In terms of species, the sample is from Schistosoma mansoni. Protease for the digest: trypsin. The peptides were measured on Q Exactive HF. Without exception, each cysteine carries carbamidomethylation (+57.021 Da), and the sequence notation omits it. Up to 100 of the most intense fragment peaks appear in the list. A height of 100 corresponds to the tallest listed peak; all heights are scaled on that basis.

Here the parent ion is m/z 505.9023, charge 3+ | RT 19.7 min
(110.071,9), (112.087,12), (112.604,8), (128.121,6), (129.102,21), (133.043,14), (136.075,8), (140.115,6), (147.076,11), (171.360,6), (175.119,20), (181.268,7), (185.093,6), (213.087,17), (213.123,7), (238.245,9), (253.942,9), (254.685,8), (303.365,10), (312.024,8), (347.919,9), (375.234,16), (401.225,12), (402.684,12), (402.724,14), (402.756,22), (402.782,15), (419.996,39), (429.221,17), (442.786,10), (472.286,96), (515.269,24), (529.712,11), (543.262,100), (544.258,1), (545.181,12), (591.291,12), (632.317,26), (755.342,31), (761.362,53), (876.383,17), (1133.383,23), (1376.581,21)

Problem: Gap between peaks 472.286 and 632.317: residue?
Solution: The residue matching the gap of 160.031 is cysteine (C) with carbamidomethylation, residue mass 160.031.

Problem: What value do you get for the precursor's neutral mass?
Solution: Result 1514.685 Da; calc: (m/z − 1.00728) × 3.

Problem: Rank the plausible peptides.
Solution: RSNANPDECPVTR
P(correct): 99%

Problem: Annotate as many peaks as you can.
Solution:
175.119 → y1 +R
375.234 → y3 +VT
472.286 → y4 +P
632.317 → y5 +C
761.362 → y6 +E
876.383 → y7 +D
429.221 → b4
543.262 → b5 +N
755.342 → b7 +PD
401.225 → a4
515.269 → a5
185.093 → PD-28 internal
213.087 → PD internal
112.087 → imm(R-17)
133.043 → imm(C(cam))

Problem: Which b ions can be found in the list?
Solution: b4, b5 and b7.

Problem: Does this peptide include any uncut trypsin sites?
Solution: The count is 1, after R1.

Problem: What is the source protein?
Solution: Mucin-5AC-like (G4VSD6), residues 4 to 16.